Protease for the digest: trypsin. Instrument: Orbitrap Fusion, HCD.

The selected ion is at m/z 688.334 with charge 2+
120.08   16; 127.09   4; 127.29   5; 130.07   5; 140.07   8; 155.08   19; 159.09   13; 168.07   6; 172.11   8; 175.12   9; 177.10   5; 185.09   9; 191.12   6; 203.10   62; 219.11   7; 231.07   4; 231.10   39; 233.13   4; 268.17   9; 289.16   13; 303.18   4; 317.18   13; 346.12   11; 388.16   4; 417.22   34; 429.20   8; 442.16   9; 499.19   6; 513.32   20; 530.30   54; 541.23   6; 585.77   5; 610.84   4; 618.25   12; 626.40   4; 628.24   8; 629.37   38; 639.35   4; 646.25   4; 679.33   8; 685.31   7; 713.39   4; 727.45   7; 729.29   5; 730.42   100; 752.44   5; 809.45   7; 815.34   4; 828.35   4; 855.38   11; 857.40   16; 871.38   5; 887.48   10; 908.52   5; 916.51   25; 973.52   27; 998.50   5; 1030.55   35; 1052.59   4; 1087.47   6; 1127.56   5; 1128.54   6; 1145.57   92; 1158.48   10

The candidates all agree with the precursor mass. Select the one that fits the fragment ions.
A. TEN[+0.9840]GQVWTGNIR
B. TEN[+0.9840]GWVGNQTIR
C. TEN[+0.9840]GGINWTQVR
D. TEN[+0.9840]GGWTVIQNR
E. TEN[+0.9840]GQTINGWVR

Candidate D: TEN[+0.9840]GGWTVIQNR.

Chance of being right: 0.99
What each peak is: 159.09 (imm W), 175.12 (y1), 203.10 (a2), 231.10 (b2), 289.16 (y2), 346.12 (b3), 417.22 (y3), 442.16 (b5-H2O), 530.30 (y4), 618.25 (a6), 628.24 (b6-H2O), 629.37 (y5), 646.25 (b6), 679.33 (precursor-H2O(2+)), 713.39 (y6-NH3), 729.29 (b7-H2O), 730.42 (y6), 828.35 (b8-H2O), 916.51 (y7), 973.52 (y8), 1030.55 (y9), 1127.56 (y10-H2O), 1128.54 (y10-NH3), 1145.57 (y10)